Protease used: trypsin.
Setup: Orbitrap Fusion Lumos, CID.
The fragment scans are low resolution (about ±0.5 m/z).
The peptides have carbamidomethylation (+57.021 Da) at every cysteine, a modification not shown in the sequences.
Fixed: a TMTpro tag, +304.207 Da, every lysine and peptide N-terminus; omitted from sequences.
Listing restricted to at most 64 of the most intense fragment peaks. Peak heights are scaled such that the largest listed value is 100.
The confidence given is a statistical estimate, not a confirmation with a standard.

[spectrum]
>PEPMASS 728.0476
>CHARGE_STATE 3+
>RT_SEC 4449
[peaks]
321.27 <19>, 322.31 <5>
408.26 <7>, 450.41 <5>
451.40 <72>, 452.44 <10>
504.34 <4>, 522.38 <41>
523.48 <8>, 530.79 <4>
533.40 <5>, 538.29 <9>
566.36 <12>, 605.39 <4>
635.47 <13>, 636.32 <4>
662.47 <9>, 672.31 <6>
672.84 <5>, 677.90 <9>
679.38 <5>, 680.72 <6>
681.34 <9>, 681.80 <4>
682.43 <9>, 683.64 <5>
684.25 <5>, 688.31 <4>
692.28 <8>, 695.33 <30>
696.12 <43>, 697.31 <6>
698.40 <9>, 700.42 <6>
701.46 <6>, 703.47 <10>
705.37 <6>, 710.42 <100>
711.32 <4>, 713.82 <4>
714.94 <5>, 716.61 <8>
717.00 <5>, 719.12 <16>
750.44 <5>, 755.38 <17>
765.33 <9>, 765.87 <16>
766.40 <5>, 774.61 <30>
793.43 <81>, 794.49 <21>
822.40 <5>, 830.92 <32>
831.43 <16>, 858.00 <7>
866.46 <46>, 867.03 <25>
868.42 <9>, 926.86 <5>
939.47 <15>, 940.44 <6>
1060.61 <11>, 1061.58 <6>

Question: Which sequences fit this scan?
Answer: {"GGDAGMPGIEENDLAK": "99%"}

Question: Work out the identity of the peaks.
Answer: y1 451.40, y1 iso1 452.44, y2 522.38, y2 iso1 523.48, b9^2 530.79, b4 605.39, y3 635.47, y3 iso1 636.32, b5 662.47, y10^2 695.33, b12^2 717.00, y4 750.44, b13^2 774.61, b6 793.43, b6 iso1 794.49, b14^2 830.92, b15^2 866.46, b9 1060.61, b9 iso1 1061.58

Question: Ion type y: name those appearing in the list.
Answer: y1, y2, y3, y4 and y10.

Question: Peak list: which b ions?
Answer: b4, b5, b6, b9, b12, b13, b14 and b15.